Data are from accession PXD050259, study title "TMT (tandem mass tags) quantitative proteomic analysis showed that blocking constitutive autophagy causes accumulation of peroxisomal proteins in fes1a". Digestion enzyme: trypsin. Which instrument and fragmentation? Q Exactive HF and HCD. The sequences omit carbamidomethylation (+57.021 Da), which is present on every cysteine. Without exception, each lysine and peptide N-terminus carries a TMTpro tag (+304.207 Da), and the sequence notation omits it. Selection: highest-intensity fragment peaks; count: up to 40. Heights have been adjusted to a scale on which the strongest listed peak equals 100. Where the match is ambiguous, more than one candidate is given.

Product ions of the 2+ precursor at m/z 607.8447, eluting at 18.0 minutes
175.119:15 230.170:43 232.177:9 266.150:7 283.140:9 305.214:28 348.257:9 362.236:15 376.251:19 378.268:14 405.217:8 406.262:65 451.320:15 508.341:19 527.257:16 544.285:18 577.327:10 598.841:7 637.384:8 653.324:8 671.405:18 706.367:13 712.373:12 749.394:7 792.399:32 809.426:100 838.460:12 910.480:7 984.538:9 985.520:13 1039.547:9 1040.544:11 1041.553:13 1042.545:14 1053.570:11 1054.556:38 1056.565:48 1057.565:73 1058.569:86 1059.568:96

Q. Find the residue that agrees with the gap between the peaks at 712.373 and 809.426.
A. Gap of 97.053 observed, consistent with residue mass 97.053 for proline (P).

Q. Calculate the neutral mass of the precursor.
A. A neutral mass of 1213.675 Da follows from (m/z − 1.00728) × 2.

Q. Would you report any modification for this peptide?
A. No.

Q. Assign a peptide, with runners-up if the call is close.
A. TPPAPGQSR (confidence 95%)

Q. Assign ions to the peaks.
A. y1 = 175.12; PPA internal = 266.15; PGQ internal = 283.14; whole tag = 305.21; a1 = 378.27; y8^2 = 405.22; b1 = 406.26; y5-17 = 527.26; y5 = 544.29; p-18^2 = 598.84; b4 = 671.41; y7 = 712.37; y8-17 = 792.40; y8 = 809.43

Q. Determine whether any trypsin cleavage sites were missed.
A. None.

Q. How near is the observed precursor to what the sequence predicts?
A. Expected m/z 607.8443; deviation +0.7 ppm.

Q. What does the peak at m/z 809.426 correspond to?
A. It is y8 at m/z 809.426: the last 8 residues (PPAPGQSR), charge 1+.

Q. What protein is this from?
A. (thale cress) hypothetical protein (AT9943_LOCUS9219, A0A7G2EJD8), residues 366 to 374 (shared; other genes: 1).